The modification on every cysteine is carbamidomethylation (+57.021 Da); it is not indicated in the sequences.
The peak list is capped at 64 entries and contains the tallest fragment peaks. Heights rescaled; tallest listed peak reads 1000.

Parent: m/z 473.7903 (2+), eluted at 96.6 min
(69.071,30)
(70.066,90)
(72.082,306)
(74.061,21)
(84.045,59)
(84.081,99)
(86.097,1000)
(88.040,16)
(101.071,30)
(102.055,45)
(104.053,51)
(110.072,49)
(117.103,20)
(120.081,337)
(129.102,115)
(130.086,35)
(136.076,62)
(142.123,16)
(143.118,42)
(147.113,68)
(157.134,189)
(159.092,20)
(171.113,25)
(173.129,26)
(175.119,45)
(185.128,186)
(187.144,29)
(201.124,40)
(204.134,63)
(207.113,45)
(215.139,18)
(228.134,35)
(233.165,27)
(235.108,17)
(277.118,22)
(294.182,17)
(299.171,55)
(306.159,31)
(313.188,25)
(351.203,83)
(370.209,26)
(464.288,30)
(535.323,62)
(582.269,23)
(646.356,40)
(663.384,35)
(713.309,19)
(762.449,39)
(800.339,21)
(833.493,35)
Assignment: IAVQALFGK [99%]
Elemental formula: C45H75N11O11
Theoretical neutral mass: 945.5648 Da
Explained intensity: 79%
Cleavages seen: 8 of 8
Neutral mass: 945.566 Da
Interpreted peaks:
(69.071,30) ?
(70.066,90) ?
(72.082,306) imm. V
(74.061,21) ?
(84.045,59) imm. Q-NH3
(84.081,99) imm. K-NH3
(86.097,1000) imm. L/I
(88.040,16) ?
(101.071,30) imm. Q
(102.055,45) ?
(104.053,51) ?
(110.072,49) ?
(117.103,20) ?
(120.081,337) imm. F
(129.102,115) y1-H2O
(130.086,35) y1-NH3
(136.076,62) ?
(142.123,16) ?
(143.118,42) internal AV-CO
(147.113,68) y1
(157.134,189) a2
(159.092,20) ?
(171.113,25) internal AV
(173.129,26) ?
(175.119,45) ?
(185.128,186) b2
(187.144,29) ?
(201.124,40) ?
(204.134,63) y2
(207.113,45) ?
(215.139,18) ?
(228.134,35) internal VQ
(233.165,27) ?
(235.108,17) ?
(277.118,22) ?
(294.182,17) ?
(299.171,55) internal AVQ
(306.159,31) ?
(313.188,25) internal QAL
(351.203,83) y3
(370.209,26) internal AVQA
(464.288,30) y4
(535.323,62) y5
(582.269,23) ?
(646.356,40) y6-NH3
(663.384,35) y6
(713.309,19) ?
(762.449,39) y7
(800.339,21) ?
(833.493,35) y8

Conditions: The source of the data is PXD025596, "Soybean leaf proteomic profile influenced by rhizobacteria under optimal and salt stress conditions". This sample is of Glycine max origin. Experimental condition: material: leaf; setting: growth chamber, vermiculite; time: 28 days after planting. Digestion protease: trypsin. Acquired on Q Exactive HF.